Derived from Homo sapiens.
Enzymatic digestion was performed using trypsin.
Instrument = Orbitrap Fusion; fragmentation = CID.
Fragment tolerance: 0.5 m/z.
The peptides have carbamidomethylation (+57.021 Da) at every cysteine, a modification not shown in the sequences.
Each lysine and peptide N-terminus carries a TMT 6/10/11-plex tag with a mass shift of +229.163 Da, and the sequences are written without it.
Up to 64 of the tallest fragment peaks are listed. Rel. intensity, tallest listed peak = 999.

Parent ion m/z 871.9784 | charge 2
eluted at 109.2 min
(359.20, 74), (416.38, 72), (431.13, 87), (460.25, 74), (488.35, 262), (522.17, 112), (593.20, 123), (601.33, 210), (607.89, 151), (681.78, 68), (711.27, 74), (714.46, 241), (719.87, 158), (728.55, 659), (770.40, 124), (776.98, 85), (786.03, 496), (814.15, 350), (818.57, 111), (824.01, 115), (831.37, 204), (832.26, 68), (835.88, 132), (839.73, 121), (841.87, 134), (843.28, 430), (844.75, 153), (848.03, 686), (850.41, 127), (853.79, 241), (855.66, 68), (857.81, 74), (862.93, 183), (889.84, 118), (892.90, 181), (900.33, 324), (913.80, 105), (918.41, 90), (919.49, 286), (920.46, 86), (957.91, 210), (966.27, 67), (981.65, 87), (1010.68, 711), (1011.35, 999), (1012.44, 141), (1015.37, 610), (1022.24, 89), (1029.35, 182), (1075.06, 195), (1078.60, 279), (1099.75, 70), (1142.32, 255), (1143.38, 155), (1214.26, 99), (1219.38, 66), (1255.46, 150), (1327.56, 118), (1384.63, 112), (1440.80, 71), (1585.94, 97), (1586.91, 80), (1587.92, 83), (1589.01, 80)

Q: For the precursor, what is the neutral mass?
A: 1741.942 Da; that is (m/z − 1.00728) times 2.

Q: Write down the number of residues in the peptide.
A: Its length is 13 residues.

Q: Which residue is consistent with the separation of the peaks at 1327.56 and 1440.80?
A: With a residue mass of 113.08, leucine or isoleucine (L/I) matches the gap of 113.24.

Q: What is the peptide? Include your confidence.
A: EEILEGDQAILQR
Estimated confidence: 0.99

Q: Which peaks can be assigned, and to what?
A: 359.20 [b(1)+], 460.25 [a(2)+], 601.33 [b(3)+], 711.27 [y(6)-NH3+], 843.28 [y(7)+ or b(5)+], 862.93 [prec-H2O++], 900.33 [y(8)+], 1015.37 [b(7)+], 1029.35 [y(9)+], 1255.46 [y(11)+], 1327.56 [b(10)+], 1384.63 [y(12)+], 1440.80 [b(11)+]

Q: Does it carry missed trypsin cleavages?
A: Zero missed sites.

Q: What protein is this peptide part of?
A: Arf-GAP with SH3 domain, ANK repeat and PH domain-containing protein 3 (ASAP3, Q8TDY4), residues 42 to 54.

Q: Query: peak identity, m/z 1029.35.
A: m/z 1029.35 is labelled y(9)+, which refers to the last 9 residues (EGDQAILQR), charge 1+.

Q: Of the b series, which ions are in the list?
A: b1, b3, b7, b10 and b11.